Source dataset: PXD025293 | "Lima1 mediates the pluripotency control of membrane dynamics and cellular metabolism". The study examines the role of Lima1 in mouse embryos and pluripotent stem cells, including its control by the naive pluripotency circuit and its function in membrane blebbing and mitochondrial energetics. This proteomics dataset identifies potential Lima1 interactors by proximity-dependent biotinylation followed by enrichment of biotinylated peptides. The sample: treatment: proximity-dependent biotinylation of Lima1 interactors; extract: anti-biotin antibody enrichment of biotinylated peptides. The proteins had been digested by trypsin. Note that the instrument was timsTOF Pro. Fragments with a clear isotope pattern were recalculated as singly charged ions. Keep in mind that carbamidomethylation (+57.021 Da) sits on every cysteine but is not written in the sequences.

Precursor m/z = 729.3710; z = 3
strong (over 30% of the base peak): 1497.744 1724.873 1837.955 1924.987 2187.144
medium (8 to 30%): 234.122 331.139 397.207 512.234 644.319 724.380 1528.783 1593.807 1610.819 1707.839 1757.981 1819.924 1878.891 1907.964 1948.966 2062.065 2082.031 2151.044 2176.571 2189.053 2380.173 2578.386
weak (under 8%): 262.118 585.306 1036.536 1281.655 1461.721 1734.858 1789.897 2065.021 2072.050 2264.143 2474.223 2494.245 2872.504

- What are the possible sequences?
  NFSLNLNTNHGHILVDYSK
Est. probability: 0.99

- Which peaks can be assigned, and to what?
  234.12 (a2), 262.12 (b2), 331.14 (b3-H2O), 397.21 (y3), 512.23 (y4), 724.38 (y6), 1036.54 (y18++), 1497.74 (y13), 1593.81 (y14-NH3), 1610.82 (y14), 1707.84 (y15-NH3), 1724.87 (y15), 1789.90 (b16), 1819.92 (y16-H2O), 1837.96 (y16), 1907.96 (y17-NH3), 1924.99 (y17), 2072.05 (y18)